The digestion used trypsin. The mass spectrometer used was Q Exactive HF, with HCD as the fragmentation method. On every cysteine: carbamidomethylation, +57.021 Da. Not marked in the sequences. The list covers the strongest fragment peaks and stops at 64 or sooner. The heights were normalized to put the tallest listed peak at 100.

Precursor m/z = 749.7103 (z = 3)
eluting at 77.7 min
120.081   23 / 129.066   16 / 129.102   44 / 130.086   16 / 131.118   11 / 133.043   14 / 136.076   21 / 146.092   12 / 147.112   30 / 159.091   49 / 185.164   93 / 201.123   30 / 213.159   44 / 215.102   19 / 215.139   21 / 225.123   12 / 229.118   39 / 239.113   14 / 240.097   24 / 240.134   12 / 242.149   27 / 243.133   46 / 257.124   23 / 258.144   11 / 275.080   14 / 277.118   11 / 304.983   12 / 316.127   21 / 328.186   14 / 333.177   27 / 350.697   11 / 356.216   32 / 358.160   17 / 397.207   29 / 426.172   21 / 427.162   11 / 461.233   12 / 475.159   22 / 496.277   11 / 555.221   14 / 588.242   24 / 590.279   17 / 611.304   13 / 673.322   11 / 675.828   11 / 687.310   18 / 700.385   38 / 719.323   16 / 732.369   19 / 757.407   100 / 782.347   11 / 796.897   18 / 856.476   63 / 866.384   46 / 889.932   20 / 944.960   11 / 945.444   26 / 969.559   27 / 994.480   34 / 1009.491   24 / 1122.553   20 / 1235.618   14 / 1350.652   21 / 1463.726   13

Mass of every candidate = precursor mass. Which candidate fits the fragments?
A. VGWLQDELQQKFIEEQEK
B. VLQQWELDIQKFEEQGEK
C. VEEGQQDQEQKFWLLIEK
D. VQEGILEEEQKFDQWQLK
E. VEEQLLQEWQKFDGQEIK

B fits best.

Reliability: 0.99
Assigned peaks:
185.16,a2
159.09,imm W
866.38,y7
213.16,b2
129.10,y1-H2O
994.48,y8
147.11,y1
333.18,y3
945.44,y15-NH3²⁺
1009.49,y16-NH3²⁺
120.08,imm F
1350.65,y11
889.93,y14²⁺
1122.55,y9
732.37,y12²⁺
796.90,y13²⁺
590.28,y5
358.16,internal ELD
130.09,y1-NH3
719.32,y6
1235.62,y10
1463.73,y12
461.23,y4
944.96,y15-H2O²⁺
675.83,y11²⁺
258.14,y2-H2O